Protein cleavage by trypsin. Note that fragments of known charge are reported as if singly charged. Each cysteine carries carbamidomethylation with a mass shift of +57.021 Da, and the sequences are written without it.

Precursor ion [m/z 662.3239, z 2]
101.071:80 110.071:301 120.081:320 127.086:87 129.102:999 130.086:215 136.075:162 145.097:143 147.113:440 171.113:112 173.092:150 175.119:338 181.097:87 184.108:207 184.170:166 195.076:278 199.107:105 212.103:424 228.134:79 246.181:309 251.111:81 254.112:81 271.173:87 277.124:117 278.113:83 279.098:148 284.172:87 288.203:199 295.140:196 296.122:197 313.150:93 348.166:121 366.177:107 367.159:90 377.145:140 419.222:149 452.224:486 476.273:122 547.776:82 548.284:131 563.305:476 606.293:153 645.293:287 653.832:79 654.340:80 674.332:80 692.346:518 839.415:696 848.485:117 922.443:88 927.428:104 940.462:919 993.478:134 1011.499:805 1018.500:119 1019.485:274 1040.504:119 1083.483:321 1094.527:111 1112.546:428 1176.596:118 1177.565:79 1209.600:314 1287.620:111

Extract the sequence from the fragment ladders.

The uncharged mass of the precursor at m/z 662.3239 (2+) is 1322.633 Da.

y ladder (C-terminus first), start = water + proton (19.018):
y1 147.113: +128.095 = K
y2 246.181: +99.068 = V
y4 476.273: +230.092 = a gap (could be E + T, or M + V, in either order)
y5 563.305: +87.032 = S
y6 692.346: +129.041 = E
y7 839.415: +147.069 = F
y8 940.462: +101.047 = T
y9 1011.499: +71.037 = A
y10 1112.546: +101.047 = T
y11 1209.600: +97.054 = P
Interval from the last y ion to the full peptide (MH+): 114.04 = N

Beginning at a proton (1.007), read the b ions from the N-terminus:
b2 212.103: +211.096 = a gap (could be N + P, in either order)
b3 313.150: +101.047 = T

Putting the steps together: NPTATFES[230.092]VK. This is not a full sequence.

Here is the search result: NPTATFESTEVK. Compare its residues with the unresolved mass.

230.092 Da is TE, whose residues add up to 230.090.
Whole peptide: calculated 1322.635 Da, measured 1322.633.

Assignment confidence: secure
Matched peaks: 129.102 [y1-H2O], 940.462 [y8], 1011.499 [y9], 839.415 [y7], 692.346 [y6], 563.305 [y5], 147.113 [y1], 1112.546 [y10], 212.103 [b2], 120.081 [Imm-F], 1209.600 [y11], 246.181 [y2], 195.076 [b2-NH3], 130.086 [y1-NH3], 184.108 [a2], 296.122 [b3-NH3], 295.140 [b3-H2O], 173.092 [internal TA], 145.097 [internal TA-CO], 476.273 [y4], 171.113 [internal PT-CO], 1094.527 [y10-H2O], 366.177 [b4-H2O], 199.107 [internal PT], 313.150 [b3], 367.159 [b4-NH3], 922.443 [y8-H2O], 181.097 [internal PT-H2O], 547.776 [y10-H2O++], 674.332 [y6-H2O]